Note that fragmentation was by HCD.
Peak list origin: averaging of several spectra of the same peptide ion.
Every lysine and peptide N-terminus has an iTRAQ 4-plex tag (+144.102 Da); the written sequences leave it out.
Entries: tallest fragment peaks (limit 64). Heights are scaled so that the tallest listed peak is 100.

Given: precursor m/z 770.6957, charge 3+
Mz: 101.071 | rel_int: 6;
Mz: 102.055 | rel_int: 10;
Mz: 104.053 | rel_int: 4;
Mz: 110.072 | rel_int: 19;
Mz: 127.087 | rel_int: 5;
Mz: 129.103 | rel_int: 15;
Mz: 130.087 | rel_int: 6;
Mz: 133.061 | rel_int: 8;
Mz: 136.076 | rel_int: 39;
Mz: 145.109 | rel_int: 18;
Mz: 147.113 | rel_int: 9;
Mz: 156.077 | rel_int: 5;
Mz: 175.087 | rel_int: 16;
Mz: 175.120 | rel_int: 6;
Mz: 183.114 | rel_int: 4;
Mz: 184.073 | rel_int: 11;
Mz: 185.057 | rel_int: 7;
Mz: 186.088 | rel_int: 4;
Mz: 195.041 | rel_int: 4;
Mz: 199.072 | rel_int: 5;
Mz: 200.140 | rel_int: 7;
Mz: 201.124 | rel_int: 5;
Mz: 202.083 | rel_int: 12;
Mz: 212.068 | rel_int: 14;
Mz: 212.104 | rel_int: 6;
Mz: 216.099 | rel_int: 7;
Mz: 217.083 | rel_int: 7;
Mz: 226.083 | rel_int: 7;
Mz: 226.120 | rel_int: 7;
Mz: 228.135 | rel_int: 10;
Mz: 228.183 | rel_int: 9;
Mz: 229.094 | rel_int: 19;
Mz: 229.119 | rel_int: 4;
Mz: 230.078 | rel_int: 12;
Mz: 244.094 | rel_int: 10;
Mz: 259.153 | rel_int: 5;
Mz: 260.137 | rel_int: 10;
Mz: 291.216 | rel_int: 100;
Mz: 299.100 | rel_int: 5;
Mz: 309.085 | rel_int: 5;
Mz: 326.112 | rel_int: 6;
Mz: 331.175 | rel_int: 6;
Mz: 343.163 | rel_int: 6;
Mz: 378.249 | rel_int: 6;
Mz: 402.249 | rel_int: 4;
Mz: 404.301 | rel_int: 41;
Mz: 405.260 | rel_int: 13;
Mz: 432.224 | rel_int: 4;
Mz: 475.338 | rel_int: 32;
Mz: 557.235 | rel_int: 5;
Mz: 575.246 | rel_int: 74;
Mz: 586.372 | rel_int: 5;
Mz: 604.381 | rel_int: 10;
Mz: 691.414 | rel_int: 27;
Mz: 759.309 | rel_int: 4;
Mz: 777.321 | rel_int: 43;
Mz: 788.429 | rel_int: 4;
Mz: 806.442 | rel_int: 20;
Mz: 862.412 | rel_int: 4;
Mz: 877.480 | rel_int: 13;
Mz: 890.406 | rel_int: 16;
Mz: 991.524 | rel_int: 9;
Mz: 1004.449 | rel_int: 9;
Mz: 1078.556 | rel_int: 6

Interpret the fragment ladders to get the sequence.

The precursor at m/z 770.6957, charge 3+, has a neutral mass of 2309.065 Da.

We read the y series from the C-terminus, starting from water plus a proton (19.018):
y1 291.216: +272.198 = K(+144.10)
y2 404.301: +113.085 = L/I
y3 475.338: +71.037 = A
y4 604.381: +129.043 = E
y5 691.414: +87.033 = S
y6 806.442: +115.028 = D
y7 877.480: +71.038 = A
y8 991.524: +114.044 = N
y9 1078.556: +87.032 = S
Mass difference, last y ion to MH+: 1231.52 = an unresolved gap

b series, reading in from the N-terminus, initial value a proton (1.007):
b1 260.137: +259.130 = D with the terminal +144.10
b2 331.175: +71.038 = A
b4 575.246: +244.071 = maybe D + E, or M(+15.99) + P; order not shown
b ion 777.321: +202.075 = maybe A + M, or C + V, or D + S; order not shown
b ion 890.406: +113.085 = L/I
b ion 1004.449: +114.043 = N

Given the precursor mass, the b ion at 1004.449 and the y ion at 1078.556 break bonds that are 228.07 apart: maybe M + P, or N + N; order not shown

Partial sequence: DA(244.071 Da)(202.075 Da)LN(228.07 Da)SNADSEALK. Leu and Ile weigh the same, so both are written L.

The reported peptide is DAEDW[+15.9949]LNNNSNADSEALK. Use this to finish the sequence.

- ED: calculated 244.070, observed 244.071
- W[+15.9949]: calculated 202.074, observed 202.075
- NN: calculated 228.086, observed 228.07
Its calculated mass is 2309.065 Da, and the precursor gives 2309.065.

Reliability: 99%
Fragment matches: 102.06: imm. E; 145.11: intact tag; 184.07: int NS-18; 186.09: int NA; 199.07: int SE-18; 200.14: int LN-28; 202.08: int NS; 217.08: int SE; 228.14: int LN; 229.09: int NN; 260.14: b1; 291.22: y1; 331.18: b2; 404.30: y2; 432.22: a3; 475.34: y3; 557.24: b4-18; 575.25: b4; 586.37: y4-18; 604.38: y4; 691.41: y5; 759.31: b5-18; 777.32: b5; 788.43: y6-18; 806.44: y6; 862.41: a6; 877.48: y7; 890.41: b6; 991.52: y8; 1004.45: b7; 1078.56: y9